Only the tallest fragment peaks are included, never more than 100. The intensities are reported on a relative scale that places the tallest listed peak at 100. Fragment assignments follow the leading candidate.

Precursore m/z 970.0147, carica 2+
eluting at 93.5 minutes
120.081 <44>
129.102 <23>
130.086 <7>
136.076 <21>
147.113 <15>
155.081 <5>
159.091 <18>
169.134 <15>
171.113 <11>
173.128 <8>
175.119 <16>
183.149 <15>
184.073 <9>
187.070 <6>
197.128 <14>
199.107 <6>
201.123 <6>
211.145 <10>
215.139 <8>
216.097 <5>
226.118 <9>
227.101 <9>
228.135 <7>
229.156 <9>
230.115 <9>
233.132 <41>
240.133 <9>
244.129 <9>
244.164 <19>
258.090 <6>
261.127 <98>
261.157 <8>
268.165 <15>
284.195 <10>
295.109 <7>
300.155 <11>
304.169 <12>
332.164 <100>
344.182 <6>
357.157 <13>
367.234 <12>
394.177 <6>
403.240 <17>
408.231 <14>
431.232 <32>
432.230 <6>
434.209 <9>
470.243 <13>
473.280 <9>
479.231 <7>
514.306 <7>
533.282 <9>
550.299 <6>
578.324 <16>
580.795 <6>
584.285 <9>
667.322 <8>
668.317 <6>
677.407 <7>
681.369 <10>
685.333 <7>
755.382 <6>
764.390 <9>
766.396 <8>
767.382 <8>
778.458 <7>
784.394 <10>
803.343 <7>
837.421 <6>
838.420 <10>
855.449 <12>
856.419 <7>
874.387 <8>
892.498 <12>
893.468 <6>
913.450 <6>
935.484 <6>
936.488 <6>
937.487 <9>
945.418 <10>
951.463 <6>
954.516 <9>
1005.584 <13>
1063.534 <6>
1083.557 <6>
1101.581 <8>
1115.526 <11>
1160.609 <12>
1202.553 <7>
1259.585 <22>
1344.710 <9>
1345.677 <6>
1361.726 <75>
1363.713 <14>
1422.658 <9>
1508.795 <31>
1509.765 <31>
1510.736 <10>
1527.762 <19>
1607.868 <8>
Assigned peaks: {"147.11": "y1 +K", "261.16": "y2 +N", "408.23": "y3 +F", "578.32": "y5 +AV", "677.41": "y6 +V", "778.46": "y7 +T", "892.50": "y8 +N", "1005.58": "y9 +L", "1361.73": "y12 +PC[Carbamidomethyl]V", "681.37": "y12^2+", "1508.80": "y13 +F", "1607.87": "y14 +V", "261.13": "b2 +M[Oxidation]L", "332.16": "b3 +A", "431.23": "b4 +V", "129.10": "y1-H2O", "130.09": "y1-NH3", "244.13": "y2-NH3", "1344.71": "y12-NH3", "197.13": "b2-CH4SO", "268.17": "b3-CH4SO", "367.23": "b4-CH4SO", "514.31": "b5-CH4SO", "233.13": "a2", "304.17": "a3", "403.24": "a4", "171.11": "int AV", "173.13": "int TV-CO", "201.12": "int TV", "216.10": "int NT", "228.14": "int LN", "258.09": "int PC[Carbamidomethyl]", "284.20": "int LAV", "357.16": "int PC[Carbamidomethyl]V", "470.24": "int PC[Carbamidomethyl]VL", "584.29": "int PC[Carbamidomethyl]VLN", "685.33": "int PC[Carbamidomethyl]VLNT", "120.08": "imm(F)"}
Ranked matches:
  M[Oxidation]LAVFPC[Carbamidomethyl]VLNTVAVFNK	0.99
Modifications: oxidation on M1 and carbamidomethylation on C7; Elemental formula: C89H143N21O23S2; Precursor mass error: +2.1 ppm; Measured neutral mass: 1938.015 Da

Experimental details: The sample is from Sporothrix sp. The proteins were cleaved with trypsin. Spectra from Orbitrap Exploris 480, fragmentation method HCD.